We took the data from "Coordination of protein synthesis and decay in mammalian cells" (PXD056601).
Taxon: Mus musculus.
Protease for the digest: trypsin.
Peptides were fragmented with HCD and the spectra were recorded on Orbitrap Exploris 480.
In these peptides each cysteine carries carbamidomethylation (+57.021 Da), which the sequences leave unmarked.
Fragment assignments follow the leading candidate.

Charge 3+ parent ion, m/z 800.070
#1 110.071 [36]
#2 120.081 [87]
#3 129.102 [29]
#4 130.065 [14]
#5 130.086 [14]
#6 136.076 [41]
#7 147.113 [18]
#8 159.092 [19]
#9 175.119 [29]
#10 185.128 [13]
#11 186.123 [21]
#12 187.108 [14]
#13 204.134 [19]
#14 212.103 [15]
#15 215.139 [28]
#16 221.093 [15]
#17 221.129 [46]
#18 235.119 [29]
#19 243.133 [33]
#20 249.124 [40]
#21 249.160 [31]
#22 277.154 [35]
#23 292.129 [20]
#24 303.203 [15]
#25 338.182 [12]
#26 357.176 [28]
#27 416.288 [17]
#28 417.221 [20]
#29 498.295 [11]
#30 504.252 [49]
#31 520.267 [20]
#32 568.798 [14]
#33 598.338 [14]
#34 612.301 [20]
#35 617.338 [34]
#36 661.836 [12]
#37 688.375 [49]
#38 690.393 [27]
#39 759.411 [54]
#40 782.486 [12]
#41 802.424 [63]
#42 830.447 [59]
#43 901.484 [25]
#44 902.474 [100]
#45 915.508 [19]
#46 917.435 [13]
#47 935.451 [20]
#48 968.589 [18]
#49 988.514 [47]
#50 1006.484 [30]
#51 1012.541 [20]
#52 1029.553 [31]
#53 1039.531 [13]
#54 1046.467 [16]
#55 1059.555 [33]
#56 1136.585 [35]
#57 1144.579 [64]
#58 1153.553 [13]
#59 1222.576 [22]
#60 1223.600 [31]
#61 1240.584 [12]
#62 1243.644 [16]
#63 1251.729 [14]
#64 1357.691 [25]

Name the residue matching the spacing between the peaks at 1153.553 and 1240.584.
A difference of 87.031 is observed; it matches serine (S), residue mass 87.032.

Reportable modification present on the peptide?
The answer is no.

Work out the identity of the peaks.
* 175.119 = y1 +R
* 417.221 = y3 +QN
* 504.252 = y4 +S
* 617.338 = y5 +L
* 688.375 = y6 +A
* 759.411 = y7 +A
* 830.447 = y8 +A
* 901.484 = y9 +A
* 988.514 = y10 +S
* 1059.555 = y11 +A
* 935.451 = b8
* 1006.484 = b9 +A
* 1153.553 = b10 +F
* 1240.584 = b11 +S
* 917.435 = b8-H2O
* 1222.576 = b11-H2O
* 120.081 = immonium F

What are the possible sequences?
KNFESLSEAFSVASAAAALSQNR, 99%

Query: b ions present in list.
b8, b9, b10 and b11.

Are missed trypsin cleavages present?
1 altogether: after K1.

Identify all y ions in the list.
y1, y3, y4, y5, y6, y7, y8, y9, y10 and y11.

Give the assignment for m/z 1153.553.
At m/z 1153.553: b10, corresponding to the first 10 residues (KNFESLSEAF), charge 1+.